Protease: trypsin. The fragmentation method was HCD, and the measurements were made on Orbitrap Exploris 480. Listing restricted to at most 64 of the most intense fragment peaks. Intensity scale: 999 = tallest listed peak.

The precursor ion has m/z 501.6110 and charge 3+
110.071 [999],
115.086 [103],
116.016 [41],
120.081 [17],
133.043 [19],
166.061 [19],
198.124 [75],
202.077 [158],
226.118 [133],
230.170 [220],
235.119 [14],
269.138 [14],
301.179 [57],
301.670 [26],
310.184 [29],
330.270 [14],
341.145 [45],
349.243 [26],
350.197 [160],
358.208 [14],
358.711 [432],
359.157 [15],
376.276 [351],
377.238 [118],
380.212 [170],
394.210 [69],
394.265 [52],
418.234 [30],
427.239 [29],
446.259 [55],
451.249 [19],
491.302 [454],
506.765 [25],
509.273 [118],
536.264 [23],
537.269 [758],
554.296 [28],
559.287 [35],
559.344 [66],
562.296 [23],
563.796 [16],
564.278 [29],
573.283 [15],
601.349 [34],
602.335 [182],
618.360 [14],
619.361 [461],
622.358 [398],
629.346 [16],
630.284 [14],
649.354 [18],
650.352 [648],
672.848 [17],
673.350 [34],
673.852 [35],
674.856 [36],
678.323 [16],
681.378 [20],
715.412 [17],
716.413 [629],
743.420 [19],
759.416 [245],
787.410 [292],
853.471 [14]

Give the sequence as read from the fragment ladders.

The neutral mass of the precursor (m/z 501.6110, 3+) is 1501.811 Da.

y series, read from the C-terminus, starting from water plus a proton (19.018):
y1 376.276: +357.258 = K(+229.16)
y2 491.302: +115.026 = D
y3 619.361: +128.059 = Q
y4 716.413: +97.052 = P
y5 853.471: +137.058 = H
Whole peptide (MH+) minus the last y ion: 649.35 = an unresolved gap

With a proton (1.007) as the starting point, the b ladder from the N-terminus reads:
b1 377.238: +376.231 = F with the terminal +229.16
b2 537.269: +160.031 = C(+57.02)
b3 650.352: +113.083 = L/I
b4 787.410: +137.058 = H

Match = (+229.16)-FC(+57.02)IHPQDK(+229.16), mass (calc.) = 1501.812 Da. The ladders do not distinguish L from I.

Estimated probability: 0.99
Labelled peaks: [(110.07, "H immonium"), (120.08, "F immonium"), (133.04, "C(cam) immonium"), (198.12, "internal PQ-CO"), (226.12, "internal PQ"), (230.17, "whole tag"), (235.12, "internal HP"), (301.18, "y3-H2O 2+"), (301.67, "y3-NH3 2+"), (310.18, "y3 2+"), (341.15, "internal PQD"), (349.24, "a1"), (350.20, "y4-NH3 2+"), (358.71, "y4 2+"), (376.28, "y1"), (377.24, "b1"), (394.21, "b4 2+"), (418.23, "y5-H2O 2+"), (427.24, "y5 2+"), (491.30, "y2"), (506.77, "b6 2+"), (509.27, "a2"), (537.27, "b2"), (563.80, "y7 2+"), (564.28, "b7 2+"), (601.35, "y3-H2O"), (602.34, "y3-NH3"), (619.36, "y3"), (622.36, "a3"), (650.35, "b3"), (716.41, "y4"), (759.42, "a4"), (787.41, "b4"), (853.47, "y5")]